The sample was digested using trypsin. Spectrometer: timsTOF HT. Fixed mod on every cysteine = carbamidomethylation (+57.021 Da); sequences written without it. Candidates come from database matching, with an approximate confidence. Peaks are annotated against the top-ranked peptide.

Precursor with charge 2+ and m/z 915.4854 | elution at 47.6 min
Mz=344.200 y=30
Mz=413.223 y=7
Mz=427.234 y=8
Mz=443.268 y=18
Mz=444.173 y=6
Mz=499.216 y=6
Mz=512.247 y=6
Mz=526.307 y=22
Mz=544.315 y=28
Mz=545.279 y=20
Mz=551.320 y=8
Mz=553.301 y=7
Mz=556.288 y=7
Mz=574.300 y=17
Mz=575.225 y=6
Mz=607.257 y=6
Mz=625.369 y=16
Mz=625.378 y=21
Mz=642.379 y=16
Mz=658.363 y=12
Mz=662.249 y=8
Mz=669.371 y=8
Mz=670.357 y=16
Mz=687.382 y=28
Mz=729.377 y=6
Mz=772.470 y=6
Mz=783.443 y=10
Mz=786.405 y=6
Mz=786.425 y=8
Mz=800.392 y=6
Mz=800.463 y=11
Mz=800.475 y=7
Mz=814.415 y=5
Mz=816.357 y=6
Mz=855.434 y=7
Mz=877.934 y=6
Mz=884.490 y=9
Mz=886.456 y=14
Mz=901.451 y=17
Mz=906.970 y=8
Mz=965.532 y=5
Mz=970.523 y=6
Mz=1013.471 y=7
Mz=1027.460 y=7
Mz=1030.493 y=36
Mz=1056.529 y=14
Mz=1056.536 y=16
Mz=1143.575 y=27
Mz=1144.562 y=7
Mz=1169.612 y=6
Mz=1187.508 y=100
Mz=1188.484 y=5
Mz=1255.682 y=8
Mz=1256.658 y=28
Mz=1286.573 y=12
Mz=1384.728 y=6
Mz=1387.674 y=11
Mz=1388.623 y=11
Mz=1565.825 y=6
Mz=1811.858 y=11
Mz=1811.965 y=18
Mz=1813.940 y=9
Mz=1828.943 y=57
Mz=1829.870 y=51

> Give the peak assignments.
ion	m/z
y4	545.28
b5-H2O	556.29
b5	574.30
y5	658.36
b6-H2O	669.37
b6-NH3	670.36
b6	687.38
a7	772.47
b7-NH3	783.44
y6	786.43
b7	800.46
y13-H2O++	814.42
y7	901.45
precursor-NH3++	906.97
y8-NH3	1013.47
y8	1030.49
y9	1143.58
y10	1256.66
y11	1384.73

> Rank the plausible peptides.
LANFQLIEDQLQNQR [secure]